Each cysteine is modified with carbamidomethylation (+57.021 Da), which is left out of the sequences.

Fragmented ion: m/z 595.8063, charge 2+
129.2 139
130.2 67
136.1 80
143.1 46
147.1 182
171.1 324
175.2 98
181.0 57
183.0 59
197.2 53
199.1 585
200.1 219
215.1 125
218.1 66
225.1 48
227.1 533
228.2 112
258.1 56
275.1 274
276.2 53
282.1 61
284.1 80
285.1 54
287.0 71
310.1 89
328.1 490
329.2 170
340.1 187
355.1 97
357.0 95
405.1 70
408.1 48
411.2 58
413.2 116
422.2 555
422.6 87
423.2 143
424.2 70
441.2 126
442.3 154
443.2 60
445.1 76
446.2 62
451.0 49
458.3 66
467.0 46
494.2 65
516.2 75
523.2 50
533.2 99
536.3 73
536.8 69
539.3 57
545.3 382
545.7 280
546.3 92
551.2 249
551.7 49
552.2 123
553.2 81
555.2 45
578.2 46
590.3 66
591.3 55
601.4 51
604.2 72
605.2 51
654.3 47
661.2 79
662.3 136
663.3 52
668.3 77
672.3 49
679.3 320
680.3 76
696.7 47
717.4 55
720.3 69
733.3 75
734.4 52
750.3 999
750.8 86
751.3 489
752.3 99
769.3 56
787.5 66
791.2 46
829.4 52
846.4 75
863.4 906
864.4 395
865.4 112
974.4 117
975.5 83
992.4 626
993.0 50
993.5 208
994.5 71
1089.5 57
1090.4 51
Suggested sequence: TPEIAQEFGAK 99%
Monoisotopic mass: 1189.5979 Da
Precursor error: +0.1 ppm
Intensity explained: 56%
Bonds covered: 10 of 10
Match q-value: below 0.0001
From protein: Glycosyl transferase, family 2 (Tery_3371, Q10Z51)
Residues: 41-51
Organism: Trichodesmium erythraeum
Precursor neutral mass: 1189.598 Da
Order not shown by the fragments: none
Ions assigned: 147.1 = y_1, 171.1 = a_2, 181.0 = b_2-H2O, 199.1 = b_2, 218.1 = y_2, 258.1 = y_3-NH3, 275.1 = y_3, 310.1 = b_3-H2O, 328.1 = b_3, 340.1 = y_6++, 405.1 = y_4-NH3, 413.2 = a_4, 422.2 = y_4, 441.2 = b_4, 494.2 = b_5-H2O, 533.2 = y_5-H2O, 545.3 = y_10++, 551.2 = y_5, 661.2 = y_6-H2O, 662.3 = y_6-NH3, 663.3 = y_6-NH3 isotope, 679.3 = y_6, 680.3 = y_6 isotope, 733.3 = y_7-NH3, 750.3 = y_7, 769.3 = b_7, 846.4 = y_8-NH3, 863.4 = y_8, 864.4 = y_8 isotope, 974.4 = y_9-H2O, 975.5 = y_9-H2O isotope, 992.4 = y_9, 1089.5 = y_10

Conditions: Sample: Trichodesmium erythraeum IMS101. Proteins extracted, embedded in polyacrylamide tube gel, reduced, alkylated, trypsin digested, peptides extracted; label-free LC-MS/MS on Orbitrap Fusion. Experimental condition: strain: IMS101. Enzyme used for proteolysis: trypsin. The mass spectrometer used for acquisition was Orbitrap Fusion. Expect fragment mass errors of up to 0.5 m/z.